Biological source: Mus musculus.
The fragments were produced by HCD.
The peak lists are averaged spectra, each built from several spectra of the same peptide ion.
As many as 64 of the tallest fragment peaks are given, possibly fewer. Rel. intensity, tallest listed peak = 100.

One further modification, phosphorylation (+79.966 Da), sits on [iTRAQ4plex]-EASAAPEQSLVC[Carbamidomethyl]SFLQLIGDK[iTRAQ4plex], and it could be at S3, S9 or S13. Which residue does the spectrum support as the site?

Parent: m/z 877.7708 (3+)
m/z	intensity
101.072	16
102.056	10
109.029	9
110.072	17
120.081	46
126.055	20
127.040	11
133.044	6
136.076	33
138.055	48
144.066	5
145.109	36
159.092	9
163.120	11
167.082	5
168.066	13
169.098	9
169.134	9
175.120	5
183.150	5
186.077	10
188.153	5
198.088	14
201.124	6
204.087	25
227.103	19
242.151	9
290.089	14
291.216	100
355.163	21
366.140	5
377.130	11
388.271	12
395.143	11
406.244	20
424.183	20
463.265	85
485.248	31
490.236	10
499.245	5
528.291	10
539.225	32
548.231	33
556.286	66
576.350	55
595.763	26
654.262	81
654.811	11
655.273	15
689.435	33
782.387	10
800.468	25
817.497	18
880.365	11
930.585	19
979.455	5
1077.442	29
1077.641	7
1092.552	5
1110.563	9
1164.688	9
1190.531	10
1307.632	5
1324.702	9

Modification at S3 explains b5 at 654.262 and b7 at 880.365; modification at S9 does not. Compatible with b5 at 654.262, b7 at 880.365 and y10 at 1324.702: S3. Not compatible: S13. S3 is the site: [iTRAQ4plex]-EAS[Phospho]AAPEQSLVC[Carbamidomethyl]SFLQLIGDK[iTRAQ4plex].

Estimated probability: 0.99
Ion assignments: 101.07 [immonium Q], 102.06 [immonium E], 120.08 [immonium F], 133.04 [immonium C(cam)], 145.11 [tag ion], 169.10 [int(AP)], 201.12 [int(SL)], 227.10 [int(PE)], 242.15 [int(LQ)], 291.22 [y1], 355.16 [int(PEQ)], 377.13 [int(C[Carbamidomethyl]SF-18)], 395.14 [int(C[Carbamidomethyl]SF)], 406.24 [y2], 463.27 [y3], 485.25 [b4-98], 556.29 [b5-98], 576.35 [y4], 654.26 [b5], 655.27 [b5 M+1], 689.44 [y5], 782.39 [b7-98], 800.47 [y6-17], 817.50 [y6], 880.37 [b7], 930.59 [y7], 1077.44 [b9-18], 1077.64 [y8], 1110.56 [b10-98], 1164.69 [y9], 1190.53 [b10-18], 1307.63 [b11], 1324.70 [y10]